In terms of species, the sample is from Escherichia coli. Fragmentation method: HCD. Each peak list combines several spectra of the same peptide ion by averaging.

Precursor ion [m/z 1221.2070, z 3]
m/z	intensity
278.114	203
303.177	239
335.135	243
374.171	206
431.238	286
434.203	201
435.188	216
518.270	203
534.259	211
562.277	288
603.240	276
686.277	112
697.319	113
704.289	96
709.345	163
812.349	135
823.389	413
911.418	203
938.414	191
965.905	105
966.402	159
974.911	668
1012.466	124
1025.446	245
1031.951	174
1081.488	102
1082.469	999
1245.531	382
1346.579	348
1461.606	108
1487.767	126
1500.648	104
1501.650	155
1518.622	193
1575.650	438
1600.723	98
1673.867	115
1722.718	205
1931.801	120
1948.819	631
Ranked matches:
#1 N[+0.9840]YGVVYDVTSWTDVLPEFGGDTYGSDNFMQQR: secure
Modified residues: deamidation on N1 | Share of listed intensity explained: 84% | Bond coverage: 23 of 31 | Order not shown by the fragments: N1-V4, S10-D13, P16-E17, Q31-R32
Assignments:
y2+ 303.177
int(PEF) 374.171
y3+ 431.238
b4+ 435.188
b5+ 534.259
y4+ 562.277
int(PEFGGD) 603.240
b6+ 697.319
y5+ 709.345
b7+ 812.349
y6+ 823.389
b8+ 911.418
y7+ 938.414
y17-H2O++ 965.905
y17-NH3++ 966.402
y17++ 974.911
b9+ 1012.466
y8+ 1025.446
b10-H2O+ 1081.488
y9+ 1082.469
y10+ 1245.531
y11+ 1346.579
y12+ 1461.606
b13+ 1501.650
y13+ 1518.622
y14+ 1575.650
b14+ 1600.723
y15+ 1722.718
y17-NH3+ 1931.801
y17+ 1948.819